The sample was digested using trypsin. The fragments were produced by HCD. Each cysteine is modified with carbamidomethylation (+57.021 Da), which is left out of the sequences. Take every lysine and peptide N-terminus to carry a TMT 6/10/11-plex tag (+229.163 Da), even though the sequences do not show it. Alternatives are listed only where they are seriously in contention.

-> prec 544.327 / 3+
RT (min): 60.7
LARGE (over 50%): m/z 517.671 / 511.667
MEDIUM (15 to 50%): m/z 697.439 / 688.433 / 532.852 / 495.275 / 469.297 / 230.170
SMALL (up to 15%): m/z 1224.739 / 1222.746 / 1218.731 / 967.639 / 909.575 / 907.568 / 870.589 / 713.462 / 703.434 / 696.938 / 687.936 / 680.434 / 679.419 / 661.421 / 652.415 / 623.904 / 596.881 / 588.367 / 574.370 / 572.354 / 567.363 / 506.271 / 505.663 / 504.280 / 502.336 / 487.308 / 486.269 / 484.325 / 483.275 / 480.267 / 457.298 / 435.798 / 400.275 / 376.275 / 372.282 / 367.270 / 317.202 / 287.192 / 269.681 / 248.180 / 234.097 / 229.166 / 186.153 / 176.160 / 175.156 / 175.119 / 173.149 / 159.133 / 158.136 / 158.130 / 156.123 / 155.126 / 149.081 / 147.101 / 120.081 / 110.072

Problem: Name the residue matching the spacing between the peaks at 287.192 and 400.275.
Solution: gap=113.083; residue=leucine or isoleucine (L/I); residue mass=113.084

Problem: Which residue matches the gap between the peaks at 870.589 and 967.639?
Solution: They sit 97.050 apart, and that matches proline (P) (residue mass 97.053).

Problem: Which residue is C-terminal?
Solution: Lysine, written K.

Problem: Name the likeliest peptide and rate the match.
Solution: GLS[+79.9663]PPHKK
ID confidence: 99%

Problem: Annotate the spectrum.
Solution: immonium H 110.072, tag ion 230.170, b(1) 287.192, y(2)^2 367.270, a(2) 372.282, y(1) 376.275, b(2) 400.275, y(3)^2 435.798, b(3)-H3PO4 469.297, y(4)^2 484.325, parent-H3PO4^3 511.667, y(5)^2 532.852, y(6)-H3PO4^2 567.363, y(7)-H3PO4^2 623.904, y(3) 870.589, y(4) 967.639

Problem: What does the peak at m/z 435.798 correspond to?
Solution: m/z 435.798 is identified as y(3)^2, representing the last 3 residues (HKK), charge 2+.

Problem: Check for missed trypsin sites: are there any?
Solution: After K7; 1 in total.

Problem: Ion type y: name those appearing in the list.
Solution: y1, y2, y3, y4 and y5.

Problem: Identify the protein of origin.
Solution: Ubiquitin carboxyl-terminal hydrolase 33 (Usp33, Q8R5K2), residues 417 to 424 (not unique: other genes encoding it, 2).